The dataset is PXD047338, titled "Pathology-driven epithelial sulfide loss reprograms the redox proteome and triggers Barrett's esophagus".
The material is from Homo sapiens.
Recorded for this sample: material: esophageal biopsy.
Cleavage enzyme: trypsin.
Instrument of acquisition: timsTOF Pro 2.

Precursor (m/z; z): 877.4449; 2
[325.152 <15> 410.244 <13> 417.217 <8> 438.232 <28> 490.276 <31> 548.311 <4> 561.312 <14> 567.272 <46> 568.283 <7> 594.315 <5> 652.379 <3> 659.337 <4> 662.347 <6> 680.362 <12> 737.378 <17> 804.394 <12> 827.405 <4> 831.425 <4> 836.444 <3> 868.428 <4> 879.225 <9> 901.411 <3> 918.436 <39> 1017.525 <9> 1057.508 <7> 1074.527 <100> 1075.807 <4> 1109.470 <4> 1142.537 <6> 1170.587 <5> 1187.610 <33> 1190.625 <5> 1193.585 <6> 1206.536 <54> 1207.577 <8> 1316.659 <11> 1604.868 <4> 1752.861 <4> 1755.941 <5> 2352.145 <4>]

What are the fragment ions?
1074.527 y10
567.272 b5
918.436 y8
1187.610 y11
490.276 y4
438.232 b4
737.378 b7
325.152 b3
561.312 y5
804.394 y7
680.362 b6
1316.659 y12
1017.525 y9
1057.508 y10-NH3
662.347 b6-H2O
1193.585 b11
1170.587 y11-NH3
594.315 y11++
868.428 parent-H2O++
836.444 b8
901.411 y8-NH3

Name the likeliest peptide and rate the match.
1. (-17.03)-QVNLEIGVNNEAPFAR, probability 99%

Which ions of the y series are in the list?
y4, y5, y7, y8, y9, y10, y11 and y12.